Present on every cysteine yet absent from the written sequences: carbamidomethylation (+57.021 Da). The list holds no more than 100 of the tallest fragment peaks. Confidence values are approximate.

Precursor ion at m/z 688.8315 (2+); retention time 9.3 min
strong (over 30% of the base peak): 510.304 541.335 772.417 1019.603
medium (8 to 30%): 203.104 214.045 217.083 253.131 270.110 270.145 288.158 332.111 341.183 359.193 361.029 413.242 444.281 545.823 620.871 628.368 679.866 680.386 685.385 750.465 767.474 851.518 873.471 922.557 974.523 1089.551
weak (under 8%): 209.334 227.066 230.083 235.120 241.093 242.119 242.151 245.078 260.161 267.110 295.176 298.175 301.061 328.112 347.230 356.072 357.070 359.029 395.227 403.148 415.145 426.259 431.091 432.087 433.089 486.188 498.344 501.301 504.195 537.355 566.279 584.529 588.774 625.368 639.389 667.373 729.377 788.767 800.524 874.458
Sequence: ASEDTTSGSPPK[+72.0211]K
How sure: strong, 85%
Modifications: lactylation on K12
Formula: C56H93N15O25
Monoisotopic mass: 1375.6467 Da
Error: +1.3 ppm
Share of listed intensity explained: 36%
Taxon: Homo sapiens
Precursor neutral mass: 1375.648 Da
Order not fixed by the main ion series: A1-E3, K12-K13
Assigned peaks:
347.230: y2
444.281: y3
541.335: y4
628.368: y5
685.385: y6
772.417: y7
873.471: y8
974.523: y9
1089.551: y10
403.148: b4
504.195: b5
667.373: y6-H2O
270.110: b3-H2O
486.188: b5-H2O
332.111: internal-SED

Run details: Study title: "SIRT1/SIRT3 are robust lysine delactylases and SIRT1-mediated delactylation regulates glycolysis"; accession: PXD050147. Sample organism: Homo sapiens. Experimental condition: strain: HepG2; material: cells; health: hepatoblastoma; genotype: SIRT1 knockout; extract: lysine lactylation peptide enrichment (pan anti-Kla). Cleavage enzyme: trypsin. Fragment spectra were generated by HCD and measured on Q Exactive HF.